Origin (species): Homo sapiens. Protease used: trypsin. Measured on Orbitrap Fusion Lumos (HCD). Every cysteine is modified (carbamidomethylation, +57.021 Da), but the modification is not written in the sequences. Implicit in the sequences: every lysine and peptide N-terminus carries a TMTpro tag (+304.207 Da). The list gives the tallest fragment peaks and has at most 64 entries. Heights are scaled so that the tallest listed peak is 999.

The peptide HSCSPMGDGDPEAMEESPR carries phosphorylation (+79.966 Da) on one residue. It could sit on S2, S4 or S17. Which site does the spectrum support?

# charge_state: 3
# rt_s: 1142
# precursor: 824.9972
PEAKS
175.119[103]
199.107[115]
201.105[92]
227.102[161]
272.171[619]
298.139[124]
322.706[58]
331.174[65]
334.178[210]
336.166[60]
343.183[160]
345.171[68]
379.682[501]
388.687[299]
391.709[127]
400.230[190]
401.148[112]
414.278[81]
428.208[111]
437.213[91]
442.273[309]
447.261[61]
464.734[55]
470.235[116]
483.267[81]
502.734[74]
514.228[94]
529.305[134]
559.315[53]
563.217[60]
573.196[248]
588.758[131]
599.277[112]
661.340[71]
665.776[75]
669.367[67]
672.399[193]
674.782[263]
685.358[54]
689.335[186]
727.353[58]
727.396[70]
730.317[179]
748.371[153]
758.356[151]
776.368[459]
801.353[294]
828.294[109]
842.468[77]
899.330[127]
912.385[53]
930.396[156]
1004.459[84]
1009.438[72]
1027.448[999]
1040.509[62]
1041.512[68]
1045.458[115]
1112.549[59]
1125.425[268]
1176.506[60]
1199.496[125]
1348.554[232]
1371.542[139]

The answer is S17, corresponding to HSCSPMGDGDPEAMEES[Phospho]PR. Ion(s) b4^2+ at 388.687, b4 at 776.368 and y9 at 1125.425: match for S17, no match for S4. Ion evidence (b4^2+ at 388.687, b4 at 776.368 and y9 at 1125.425) fits S17, not S2.

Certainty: secure
What each peak is:
y1 175.12
y2 272.17
y6 828.29
y7 899.33
y9 1125.43
y9^2+ 563.22
b1 442.27
b2 529.31
b3 689.34
b3^2+ 345.17
b4 776.37
b4^2+ 388.69
b5^2+ 437.21
b6 1004.46
b6^2+ 502.73
b8 1176.51
b8^2+ 588.76
b10 1348.55
b10^2+ 674.78
y4-98 470.24
y5-98 599.28
y6-98 730.32
y7-98 801.35
y8-98 930.40
y9-98 1027.45
y9-98^2+ 514.23
y11-98 1199.50
y13-98 1371.54
b3-18^2+ 336.17
b4-18 758.36
b4-18^2+ 379.68
b5-18^2+ 428.21
b10-18^2+ 665.78
a1 414.28
a3 661.34
a4 748.37
internal PE-28 199.11
internal PE 227.10
internal PEA 298.14
internal PMGD 401.15
internal PMGDGD 573.20